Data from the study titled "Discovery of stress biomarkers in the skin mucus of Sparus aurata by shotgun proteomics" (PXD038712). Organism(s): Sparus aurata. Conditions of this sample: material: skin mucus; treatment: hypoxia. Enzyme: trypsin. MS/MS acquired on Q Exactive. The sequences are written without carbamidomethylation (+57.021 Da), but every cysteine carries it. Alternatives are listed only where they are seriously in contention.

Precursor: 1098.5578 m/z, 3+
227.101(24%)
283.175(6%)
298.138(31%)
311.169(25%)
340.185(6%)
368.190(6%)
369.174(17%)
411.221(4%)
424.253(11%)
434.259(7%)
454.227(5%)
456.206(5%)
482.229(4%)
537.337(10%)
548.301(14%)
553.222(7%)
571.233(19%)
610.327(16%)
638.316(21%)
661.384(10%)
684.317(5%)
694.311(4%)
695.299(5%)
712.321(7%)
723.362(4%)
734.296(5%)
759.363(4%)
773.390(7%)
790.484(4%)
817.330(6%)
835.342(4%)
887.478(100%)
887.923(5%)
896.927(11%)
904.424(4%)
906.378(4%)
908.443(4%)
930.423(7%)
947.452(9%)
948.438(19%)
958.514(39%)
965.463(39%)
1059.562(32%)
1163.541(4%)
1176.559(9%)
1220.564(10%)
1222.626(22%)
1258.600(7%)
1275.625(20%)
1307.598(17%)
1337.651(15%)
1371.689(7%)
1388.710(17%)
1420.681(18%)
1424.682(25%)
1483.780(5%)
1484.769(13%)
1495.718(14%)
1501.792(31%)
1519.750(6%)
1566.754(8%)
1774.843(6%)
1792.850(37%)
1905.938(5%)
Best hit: GPNVNTEGPVPNVILPEAASDYTAPEINSSIK
Reliability: high, 99%
Other contenders: none
Modifications: none
Chemical formula: C144H229N37O51
Mass error: +1.6 ppm
Share of listed intensity explained: 81%
Bonds covered: 19 of 31
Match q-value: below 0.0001
Protein's organism: Sparus aurata
Labelled peaks: PE internal = 227.10, PEA internal = 298.14, PNV internal = 311.17, LPE internal = 340.19, b4 = 368.19, PEAA internal = 369.17, LPEA internal = 411.22, PNVI internal = 424.25, y4 = 434.26, PEIN internal = 454.23, PEAAS internal = 456.21, b5 = 482.23, PNVIL internal = 537.34, y5 = 548.30, PEAASD internal = 571.23, y6 = 661.38, b7-H2O = 694.31, b7-NH3 = 695.30, b7 = 712.32, y8 = 887.48, y17-H2O++ = 887.92, y17++ = 896.93, b10-H2O = 947.45, b10-NH3 = 948.44, y9 = 958.51, b10 = 965.46, y10 = 1059.56, b12 = 1176.56, y11 = 1222.63, b13-NH3 = 1258.60, b13 = 1275.63, y12 = 1337.65, b14-NH3 = 1371.69, b14 = 1388.71, y13 = 1424.68, b15-H2O = 1483.78, b15-NH3 = 1484.77, y14 = 1495.72, b15 = 1501.79, y15 = 1566.75, y17-H2O = 1774.84, y17 = 1792.85, y18 = 1905.94